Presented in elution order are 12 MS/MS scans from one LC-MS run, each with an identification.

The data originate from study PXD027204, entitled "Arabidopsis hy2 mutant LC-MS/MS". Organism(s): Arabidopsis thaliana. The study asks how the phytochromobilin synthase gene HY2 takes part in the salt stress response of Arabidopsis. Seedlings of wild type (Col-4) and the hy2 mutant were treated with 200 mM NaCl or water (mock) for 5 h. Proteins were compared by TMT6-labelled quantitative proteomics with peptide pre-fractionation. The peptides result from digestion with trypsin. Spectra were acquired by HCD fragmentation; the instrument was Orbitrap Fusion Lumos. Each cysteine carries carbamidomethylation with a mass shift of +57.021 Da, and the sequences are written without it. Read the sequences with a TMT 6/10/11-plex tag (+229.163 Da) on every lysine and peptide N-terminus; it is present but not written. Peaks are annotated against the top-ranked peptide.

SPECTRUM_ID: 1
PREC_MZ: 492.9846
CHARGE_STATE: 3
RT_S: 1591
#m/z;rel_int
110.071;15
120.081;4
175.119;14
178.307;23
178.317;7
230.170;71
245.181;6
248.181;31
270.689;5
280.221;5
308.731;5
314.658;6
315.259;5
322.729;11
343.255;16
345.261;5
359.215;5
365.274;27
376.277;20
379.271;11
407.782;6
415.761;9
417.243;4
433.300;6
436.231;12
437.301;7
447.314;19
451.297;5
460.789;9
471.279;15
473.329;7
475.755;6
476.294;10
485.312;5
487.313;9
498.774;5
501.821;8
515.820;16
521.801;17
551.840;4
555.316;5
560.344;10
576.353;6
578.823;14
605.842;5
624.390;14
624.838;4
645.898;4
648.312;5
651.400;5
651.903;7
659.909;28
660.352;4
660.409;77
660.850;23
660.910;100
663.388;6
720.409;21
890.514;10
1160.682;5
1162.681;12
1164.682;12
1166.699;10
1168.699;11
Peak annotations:
376.277	y1 +K
447.314	y2 +A
576.353	y3 +E
663.388	y4 +S
720.409	y5 +G
890.514	y7 +GI
322.729	b2++ +KG
379.271	b3++ +I
407.782	b4++ +G
451.297	b5++ +S
515.820	b6++ +E
487.313	precursor-NH3+++
230.170	cleaved tag
Sequences that fit:
1) KGIGSEAK (99%)

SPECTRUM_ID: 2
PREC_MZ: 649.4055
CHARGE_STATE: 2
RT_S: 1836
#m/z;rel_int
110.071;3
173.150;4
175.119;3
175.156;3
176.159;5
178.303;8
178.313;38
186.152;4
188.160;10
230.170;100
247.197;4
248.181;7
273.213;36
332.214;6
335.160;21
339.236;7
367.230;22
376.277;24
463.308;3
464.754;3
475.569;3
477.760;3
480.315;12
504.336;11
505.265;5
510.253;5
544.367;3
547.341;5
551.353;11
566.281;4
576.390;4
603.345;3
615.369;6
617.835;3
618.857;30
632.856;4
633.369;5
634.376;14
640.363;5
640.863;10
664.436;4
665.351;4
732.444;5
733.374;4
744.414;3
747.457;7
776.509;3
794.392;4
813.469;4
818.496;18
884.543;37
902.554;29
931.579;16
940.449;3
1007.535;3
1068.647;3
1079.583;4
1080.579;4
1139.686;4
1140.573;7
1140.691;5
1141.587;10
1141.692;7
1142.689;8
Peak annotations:
376.277	y1 +K
547.341	y3 +GN
634.376	y4 +S
747.457	y5 +I
818.496	y6 +A
931.579	y7 +L
367.230	b1 +H
480.315	b2 +L
551.353	b3 +A
664.436	b4 +I
339.236	a1
110.071	immonium H
230.170	cleaved tag
Sequences that fit:
1) HLAISGNK (99%)

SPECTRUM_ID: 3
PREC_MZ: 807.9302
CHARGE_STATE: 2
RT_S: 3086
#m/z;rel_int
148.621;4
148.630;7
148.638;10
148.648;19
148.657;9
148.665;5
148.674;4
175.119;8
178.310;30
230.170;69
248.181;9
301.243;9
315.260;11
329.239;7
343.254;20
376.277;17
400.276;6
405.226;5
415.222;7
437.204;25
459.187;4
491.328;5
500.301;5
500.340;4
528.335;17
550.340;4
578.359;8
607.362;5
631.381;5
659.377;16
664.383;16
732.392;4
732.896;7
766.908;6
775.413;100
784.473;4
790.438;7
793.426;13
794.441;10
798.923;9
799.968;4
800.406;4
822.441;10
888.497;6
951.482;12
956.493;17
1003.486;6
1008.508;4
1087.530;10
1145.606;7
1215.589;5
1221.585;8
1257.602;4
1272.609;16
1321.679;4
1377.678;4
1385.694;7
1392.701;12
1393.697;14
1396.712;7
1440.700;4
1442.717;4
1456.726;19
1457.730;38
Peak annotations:
376.277	y1 +K
550.340	y3 +SS
607.362	y4 +G
664.383	y5 +G
793.426	y6 +E
956.493	y7 +Y
1087.530	y8 +M
1215.589	y9 +Q
1272.609	y10 +G
343.254	b1 +L
400.276	b2 +G
528.335	b3 +Q
659.377	b4 +M
822.441	b5 +Y
951.482	b6 +E
1008.508	b7 +G
775.413	y6-H2O
1221.585	b10-H2O
315.260	a1
500.340	a3
631.381	a4
794.441	a5
798.923	precursor-H2O++
230.170	cleaved tag
Sequences that fit:
1) LGQMYEGGSSK (99%)

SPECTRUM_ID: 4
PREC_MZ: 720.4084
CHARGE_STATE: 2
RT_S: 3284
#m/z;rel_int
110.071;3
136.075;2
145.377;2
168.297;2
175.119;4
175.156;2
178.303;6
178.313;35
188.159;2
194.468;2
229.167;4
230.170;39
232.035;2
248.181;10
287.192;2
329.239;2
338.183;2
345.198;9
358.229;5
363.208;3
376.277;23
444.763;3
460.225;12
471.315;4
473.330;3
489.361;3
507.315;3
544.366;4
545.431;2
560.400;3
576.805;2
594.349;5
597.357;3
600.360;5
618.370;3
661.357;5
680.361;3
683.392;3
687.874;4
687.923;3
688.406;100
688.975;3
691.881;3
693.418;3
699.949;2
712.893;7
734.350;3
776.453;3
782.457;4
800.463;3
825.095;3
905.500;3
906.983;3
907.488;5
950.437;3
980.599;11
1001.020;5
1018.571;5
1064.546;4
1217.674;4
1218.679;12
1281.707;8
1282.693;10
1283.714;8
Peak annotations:
376.277	y1 +K
507.315	y2 +M
594.349	y3 +S
693.418	y4 +V
287.192	b1 +G
358.229	b2 +A
471.315	b3 +L
600.360	b4 +E
1064.546	b8
776.453	y5-CH4SO
905.500	y6-CH4SO
683.392	b5-CH4SO
782.457	b6-CH4SO
688.406	precursor-CH4SO++
230.170	cleaved tag
Sequences that fit:
1) GALEM[+15.9949]VSMK (90%)

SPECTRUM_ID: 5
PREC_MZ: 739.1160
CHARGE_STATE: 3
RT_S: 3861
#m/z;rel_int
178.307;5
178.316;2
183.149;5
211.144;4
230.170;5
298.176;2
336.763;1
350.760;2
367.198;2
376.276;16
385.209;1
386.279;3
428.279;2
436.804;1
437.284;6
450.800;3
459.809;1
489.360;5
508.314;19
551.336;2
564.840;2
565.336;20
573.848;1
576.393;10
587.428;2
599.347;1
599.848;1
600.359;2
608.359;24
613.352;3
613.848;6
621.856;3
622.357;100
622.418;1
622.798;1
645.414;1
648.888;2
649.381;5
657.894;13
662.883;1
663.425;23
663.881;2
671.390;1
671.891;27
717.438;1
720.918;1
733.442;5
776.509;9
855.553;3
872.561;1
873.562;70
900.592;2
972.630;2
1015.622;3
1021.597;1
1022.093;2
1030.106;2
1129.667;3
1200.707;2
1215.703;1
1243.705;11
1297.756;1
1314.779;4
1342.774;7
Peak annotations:
376.276	y1 +K
489.360	y2 +I
576.393	y3 +S
663.425	y4 +S
776.509	y5 +L
873.562	y6 +P
437.284	y6++
972.630	y7 +V
1200.707	y9 +NN
587.428	b1 +K
350.760	b2++ +L
386.279	b3++ +A
900.592	b4 +E
450.800	b4++
1015.622	b5 +D
508.314	b5++
1129.667	b6 +N
565.336	b6++
1243.705	b7 +N
622.357	b7++
1342.774	b8 +V
671.891	b8++
645.414	y4-H2O
855.553	y6-H2O
428.279	y6-H2O++
613.352	b7-H2O++
613.848	b7-NH3++
662.883	b8-H2O++
1215.703	a7
1314.779	a8
733.442	precursor-NH3+++
183.149	int(PL-CO)
211.144	int(PL)
298.176	int(PLS)
385.209	int(PLSS)
230.170	cleaved tag
Sequences that fit:
1) KLAEDNNVPLSSIK (99%)

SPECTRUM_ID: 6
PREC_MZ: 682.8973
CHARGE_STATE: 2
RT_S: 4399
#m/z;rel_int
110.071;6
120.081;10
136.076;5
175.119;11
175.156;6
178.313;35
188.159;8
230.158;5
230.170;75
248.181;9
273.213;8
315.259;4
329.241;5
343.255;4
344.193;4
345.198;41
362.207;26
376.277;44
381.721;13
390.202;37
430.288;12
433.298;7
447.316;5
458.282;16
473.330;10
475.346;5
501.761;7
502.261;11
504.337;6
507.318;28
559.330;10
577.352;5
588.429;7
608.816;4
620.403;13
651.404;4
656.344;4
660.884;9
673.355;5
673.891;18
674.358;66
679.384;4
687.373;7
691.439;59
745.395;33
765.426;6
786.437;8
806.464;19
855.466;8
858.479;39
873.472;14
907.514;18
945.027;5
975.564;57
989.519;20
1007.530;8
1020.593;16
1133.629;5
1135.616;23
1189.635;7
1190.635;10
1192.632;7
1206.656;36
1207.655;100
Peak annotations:
376.277	y1 +K
507.318	y2 +M
620.403	y3 +L
691.439	y4 +A
806.464	y5 +D
907.514	y6 +T
1020.593	y7 +L
345.198	b1 +D
458.282	b2 +L
559.330	b3 +T
674.358	b4 +D
745.395	b5 +A
858.479	b6 +L
989.519	b7 +M
656.344	b4-H2O
430.288	a2
673.891	precursor-H2O++
230.170	cleaved tag
Sequences that fit:
1) DLTDALMK (99%)

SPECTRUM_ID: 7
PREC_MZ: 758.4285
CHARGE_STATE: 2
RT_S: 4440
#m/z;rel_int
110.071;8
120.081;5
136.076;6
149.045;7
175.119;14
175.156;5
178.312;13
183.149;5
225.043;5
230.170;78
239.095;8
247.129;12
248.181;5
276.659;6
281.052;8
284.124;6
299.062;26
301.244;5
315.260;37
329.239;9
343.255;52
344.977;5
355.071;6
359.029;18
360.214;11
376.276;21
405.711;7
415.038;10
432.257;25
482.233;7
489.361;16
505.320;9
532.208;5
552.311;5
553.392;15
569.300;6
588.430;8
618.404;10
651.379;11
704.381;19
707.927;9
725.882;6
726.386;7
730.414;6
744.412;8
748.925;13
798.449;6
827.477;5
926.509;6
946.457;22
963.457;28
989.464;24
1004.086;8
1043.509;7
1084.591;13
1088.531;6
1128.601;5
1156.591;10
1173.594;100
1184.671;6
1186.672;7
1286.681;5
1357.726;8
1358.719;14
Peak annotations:
175.119	y1 +R
432.257	y4 +VAS
963.457	y9
482.233	y9++
1173.594	y11 +PL
343.255	b1 +L
553.392	b3 +PL
1084.591	b8
315.260	a1
532.208	int(PMSTD)
230.170	cleaved tag
Sequences that fit:
1) LPLPMSTDVASR (90%)
Probable second peptide in the scan: HNAVFQVPDASKPEGTVAHVLK/4 at m/z 758.69, with y1 376.276, y2 489.361, b3 552.311, y3 588.430, b4 651.379, b5 798.449, b6 926.509

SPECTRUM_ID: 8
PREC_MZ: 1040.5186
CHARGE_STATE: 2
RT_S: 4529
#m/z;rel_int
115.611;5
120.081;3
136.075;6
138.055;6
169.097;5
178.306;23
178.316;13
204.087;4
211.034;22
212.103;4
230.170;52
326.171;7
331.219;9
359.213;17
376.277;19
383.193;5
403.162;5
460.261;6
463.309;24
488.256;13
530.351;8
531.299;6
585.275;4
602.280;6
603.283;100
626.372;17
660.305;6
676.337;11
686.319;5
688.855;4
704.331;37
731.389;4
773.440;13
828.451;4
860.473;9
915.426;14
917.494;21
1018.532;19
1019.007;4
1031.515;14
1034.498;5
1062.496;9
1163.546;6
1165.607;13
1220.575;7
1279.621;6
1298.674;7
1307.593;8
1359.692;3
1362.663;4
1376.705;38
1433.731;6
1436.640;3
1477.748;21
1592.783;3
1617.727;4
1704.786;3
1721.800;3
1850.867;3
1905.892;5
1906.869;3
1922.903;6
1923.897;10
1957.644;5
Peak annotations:
376.277	y1 +K
463.309	y2 +S
626.372	y3 +Y
773.440	y4 +F
860.473	y5 +S
917.494	y6 +G
1018.532	y7 +T
1165.607	y8 +F
1376.705	y10 +PN
688.855	y10++
1477.748	y11 +T
1592.783	y12 +D
359.213	b1 +E
488.256	b2 +E
603.283	b3 +D
704.331	b4 +T
915.426	b6 +PN
1062.496	b7 +F
1163.546	b8 +T
1220.575	b9 +G
1307.593	b10 +S
1617.727	b12 +FY
585.275	b3-H2O
686.319	b4-H2O
331.219	a1
460.261	a2
676.337	a4
1034.498	a7
1031.515	precursor-H2O++
212.103	int(PN)
120.081	immonium F
136.075	immonium Y
230.170	cleaved tag
Sequences that fit:
1) EEDTPNFTGSFYSK (99%)

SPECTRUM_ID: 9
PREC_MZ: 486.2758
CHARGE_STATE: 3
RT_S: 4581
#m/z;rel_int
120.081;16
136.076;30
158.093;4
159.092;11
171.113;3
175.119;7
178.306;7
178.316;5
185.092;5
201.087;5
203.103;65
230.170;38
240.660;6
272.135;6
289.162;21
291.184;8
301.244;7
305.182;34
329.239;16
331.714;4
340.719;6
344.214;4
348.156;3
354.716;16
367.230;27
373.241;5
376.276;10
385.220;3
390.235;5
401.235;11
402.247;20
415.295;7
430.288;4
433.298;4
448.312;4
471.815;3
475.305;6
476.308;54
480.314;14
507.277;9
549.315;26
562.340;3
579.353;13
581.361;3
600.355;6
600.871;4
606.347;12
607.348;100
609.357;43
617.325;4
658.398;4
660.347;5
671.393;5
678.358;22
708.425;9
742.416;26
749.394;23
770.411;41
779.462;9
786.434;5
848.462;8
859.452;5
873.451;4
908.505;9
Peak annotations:
175.119	y1 +R
289.162	y3 +GG
402.247	y4 +L
549.315	y5 +F
678.358	y6 +E
749.394	y7 +A
848.462	y8 +V
367.230	b1 +H
480.314	b2 +L
240.660	b2++
609.357	b3 +E
305.182	b3++
708.425	b4 +V
354.716	b4++
779.462	b5 +A
390.235	b5++
908.505	b6 +E
158.093	y1-NH3
272.135	y3-NH3
385.220	y4-NH3
660.347	y6-H2O
581.361	a3
348.156	int(AEF)
120.081	immonium F
230.170	cleaved tag
Sequences that fit:
1) HLEVAEFLGGR (99%)

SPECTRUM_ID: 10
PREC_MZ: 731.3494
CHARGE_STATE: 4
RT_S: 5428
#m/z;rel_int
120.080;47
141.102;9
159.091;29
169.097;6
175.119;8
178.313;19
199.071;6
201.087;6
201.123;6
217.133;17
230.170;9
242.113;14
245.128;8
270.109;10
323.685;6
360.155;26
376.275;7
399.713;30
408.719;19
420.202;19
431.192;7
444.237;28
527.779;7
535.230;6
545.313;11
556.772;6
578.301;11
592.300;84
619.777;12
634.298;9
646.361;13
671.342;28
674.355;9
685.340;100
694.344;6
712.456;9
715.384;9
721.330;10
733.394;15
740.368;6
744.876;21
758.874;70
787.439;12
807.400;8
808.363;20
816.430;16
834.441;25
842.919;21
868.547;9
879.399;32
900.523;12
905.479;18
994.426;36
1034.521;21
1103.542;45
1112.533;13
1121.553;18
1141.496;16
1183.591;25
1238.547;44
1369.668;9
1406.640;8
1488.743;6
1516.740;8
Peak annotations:
175.119	y1 +R
420.202	y3 +NM
535.230	y4 +D
634.298	y5 +V
721.330	y6 +S
808.363	y7 +S
879.399	y8 +A
994.426	y9 +D
1141.496	y10 +F
1238.547	y11 +P
619.777	y11++
1406.640	y13 +PA
527.779	b8++
1183.591	b9 +E
592.300	b9++
1369.668	b10 +W
685.340	b10++
1516.740	b11 +F
758.874	b11++
807.400	b12++ +P
842.919	b13++ +A
1488.743	a11
141.102	int(PA-CO)
169.097	int(PA)
217.133	int(FP-CO)
245.128	int(FP)
360.155	int(PFD)
431.192	int(APFD)
120.080	immonium F
159.091	immonium W
230.170	cleaved tag
Sequences that fit:
1) DRPNPSTGEWFPAPFDASSVDNMR (99%)

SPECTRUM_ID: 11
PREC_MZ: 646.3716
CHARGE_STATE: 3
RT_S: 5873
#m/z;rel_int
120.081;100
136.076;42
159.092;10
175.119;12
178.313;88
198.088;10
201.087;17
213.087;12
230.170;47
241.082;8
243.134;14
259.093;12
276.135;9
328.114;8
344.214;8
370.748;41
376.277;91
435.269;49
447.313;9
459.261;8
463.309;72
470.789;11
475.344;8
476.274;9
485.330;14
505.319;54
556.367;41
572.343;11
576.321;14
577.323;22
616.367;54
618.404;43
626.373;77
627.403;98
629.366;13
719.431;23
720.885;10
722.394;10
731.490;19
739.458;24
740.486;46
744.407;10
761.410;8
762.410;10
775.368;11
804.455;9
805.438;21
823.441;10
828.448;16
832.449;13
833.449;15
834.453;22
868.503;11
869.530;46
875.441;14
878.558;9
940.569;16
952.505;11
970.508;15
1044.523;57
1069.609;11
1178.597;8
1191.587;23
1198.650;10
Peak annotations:
376.277	y1 +K
463.309	y2 +S
626.373	y3 +Y
739.458	y4 +L
868.503	y5 +E
762.410	y12++
485.330	b3 +ALA
556.367	b4 +A
627.403	b5 +A
740.486	b6 +L
869.530	b7 +E
940.569	b8 +A
1069.609	b9 +E
1198.650	b10 +E
136.076	immonium Y
230.170	cleaved tag
Sequences that fit:
1) ALAAALEAEELYSK (99%)

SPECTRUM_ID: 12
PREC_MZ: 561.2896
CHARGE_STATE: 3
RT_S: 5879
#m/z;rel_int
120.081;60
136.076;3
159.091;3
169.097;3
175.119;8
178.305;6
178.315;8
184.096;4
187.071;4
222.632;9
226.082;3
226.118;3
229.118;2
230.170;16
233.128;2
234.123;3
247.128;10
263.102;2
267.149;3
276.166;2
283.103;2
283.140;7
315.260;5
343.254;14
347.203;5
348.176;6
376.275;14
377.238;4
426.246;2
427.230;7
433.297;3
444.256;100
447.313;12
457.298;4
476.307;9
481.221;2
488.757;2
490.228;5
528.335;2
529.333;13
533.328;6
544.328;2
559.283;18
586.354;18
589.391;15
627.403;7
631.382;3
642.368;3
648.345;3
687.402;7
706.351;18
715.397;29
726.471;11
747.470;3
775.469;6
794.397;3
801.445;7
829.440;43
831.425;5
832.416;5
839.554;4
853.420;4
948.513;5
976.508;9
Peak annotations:
175.119	y1 +R
276.166	y2 +T
347.203	y3 +A
444.256	y4 +P
222.632	y4++
559.283	y5 +D
706.351	y6 +F
853.420	y7 +F
343.254	b1 +L
529.333	b2 +W
586.354	b3 +G
715.397	b4 +E
829.440	b5 +N
976.508	b6 +F
426.246	y4-H2O
427.230	y4-NH3
315.260	a1
687.402	a4
801.445	a5
948.513	a6
169.097	int(PA)
187.071	int(GE)
263.102	int(FD)
120.081	immonium F
159.091	immonium W
230.170	cleaved tag
Sequences that fit:
1) LWGENFFDPATR (99%)